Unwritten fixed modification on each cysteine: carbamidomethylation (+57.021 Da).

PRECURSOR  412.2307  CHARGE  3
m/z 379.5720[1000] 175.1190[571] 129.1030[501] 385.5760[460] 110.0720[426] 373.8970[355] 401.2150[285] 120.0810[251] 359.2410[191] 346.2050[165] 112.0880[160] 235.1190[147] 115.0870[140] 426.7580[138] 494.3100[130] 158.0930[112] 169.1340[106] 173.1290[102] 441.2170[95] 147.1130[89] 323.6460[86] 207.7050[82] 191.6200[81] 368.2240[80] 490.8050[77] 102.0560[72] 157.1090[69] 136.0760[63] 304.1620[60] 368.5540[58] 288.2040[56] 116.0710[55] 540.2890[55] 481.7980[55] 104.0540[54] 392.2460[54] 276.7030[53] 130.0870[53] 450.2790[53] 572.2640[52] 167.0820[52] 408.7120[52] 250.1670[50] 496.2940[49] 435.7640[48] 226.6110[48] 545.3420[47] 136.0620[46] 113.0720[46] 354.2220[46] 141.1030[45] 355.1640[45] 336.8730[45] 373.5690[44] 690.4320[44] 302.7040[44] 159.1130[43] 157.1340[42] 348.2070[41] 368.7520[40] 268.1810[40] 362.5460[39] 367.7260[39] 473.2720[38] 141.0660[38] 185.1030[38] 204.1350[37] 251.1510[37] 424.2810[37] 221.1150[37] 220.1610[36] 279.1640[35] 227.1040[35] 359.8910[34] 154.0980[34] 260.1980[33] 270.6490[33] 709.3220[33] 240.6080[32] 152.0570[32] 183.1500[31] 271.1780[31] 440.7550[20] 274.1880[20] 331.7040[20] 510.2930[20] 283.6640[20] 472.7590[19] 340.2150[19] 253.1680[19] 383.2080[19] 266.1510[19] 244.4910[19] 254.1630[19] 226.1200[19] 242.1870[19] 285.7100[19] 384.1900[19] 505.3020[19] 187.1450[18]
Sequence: KRS(ph)LIRPER
Chance of being right: 99%
Modifications: phosphorylation on S3
Chemical formula: C49H92N19O16P
Calculated mass: 1233.6707 Da
Explained intensity: 32%
Cleavages seen: 5 of 8
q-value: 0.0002
From protein: Chitin synthase 4 (chs-4, Q01285)
Residues: 90-98
Matched peaks: 175.1190: y1 | 304.1620: y2 | 401.2150: y3 | 279.1640: y4^2 | 392.2460: y6^2 | 157.1090: y1-H2O | 158.0930: y1-NH3 | 383.2080: y3-H2O | 384.1900: y3-NH3 | 540.2890: y4-NH3 | 270.6490: y4-NH3^2 | 426.7580: y7-H3PO4^2 | 354.2220: b3-H3PO4 | 368.7520: b6-H3PO4^2 | 481.7980: b8-H3PO4^2 | 379.5720: p-H3PO4^3 | 102.0560: immonium E | 112.0880: immonium R-NH3

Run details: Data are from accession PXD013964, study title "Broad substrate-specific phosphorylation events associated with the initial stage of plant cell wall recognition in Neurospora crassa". The sample was taken from Neurospora crassa. Sample details: strain: FGSC 2489; genotype: wild type; medium: Vogel's salts, pre-grown on 2% sucrose; treatment: D-xylose; dose: 2 mM; time: 2 minute; extract: IMAC phosphopeptide enrichment. Digest: trypsin. Instrument: Q Exactive.